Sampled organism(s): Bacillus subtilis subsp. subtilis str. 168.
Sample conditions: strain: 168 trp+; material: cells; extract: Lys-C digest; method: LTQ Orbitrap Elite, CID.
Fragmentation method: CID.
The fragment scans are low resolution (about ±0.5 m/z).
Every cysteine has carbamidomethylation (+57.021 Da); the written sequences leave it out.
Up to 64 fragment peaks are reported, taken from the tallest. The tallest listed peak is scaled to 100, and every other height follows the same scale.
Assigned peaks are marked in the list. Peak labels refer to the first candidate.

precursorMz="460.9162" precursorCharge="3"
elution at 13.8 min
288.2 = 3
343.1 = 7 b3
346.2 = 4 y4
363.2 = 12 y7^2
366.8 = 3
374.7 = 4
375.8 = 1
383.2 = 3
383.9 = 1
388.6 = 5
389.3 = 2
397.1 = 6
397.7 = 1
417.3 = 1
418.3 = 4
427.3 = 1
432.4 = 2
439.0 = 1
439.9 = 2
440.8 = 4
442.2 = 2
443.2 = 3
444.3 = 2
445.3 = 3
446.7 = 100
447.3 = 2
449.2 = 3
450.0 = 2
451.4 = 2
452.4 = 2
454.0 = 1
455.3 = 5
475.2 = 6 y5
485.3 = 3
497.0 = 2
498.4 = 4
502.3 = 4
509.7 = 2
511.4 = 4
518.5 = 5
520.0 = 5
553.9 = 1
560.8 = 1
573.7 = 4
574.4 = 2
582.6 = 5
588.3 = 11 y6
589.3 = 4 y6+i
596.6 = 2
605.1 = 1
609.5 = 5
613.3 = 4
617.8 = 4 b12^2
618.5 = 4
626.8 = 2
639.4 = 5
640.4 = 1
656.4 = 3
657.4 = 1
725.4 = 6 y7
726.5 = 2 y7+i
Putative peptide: RADAAK(+43.01)HLEAGAK (confidence 65%); alternatively (+43.01)-RADAAKHLEAGAK (confidence 20%)
Species: Bacillus subtilis | Neutral mass: 1379.727 Da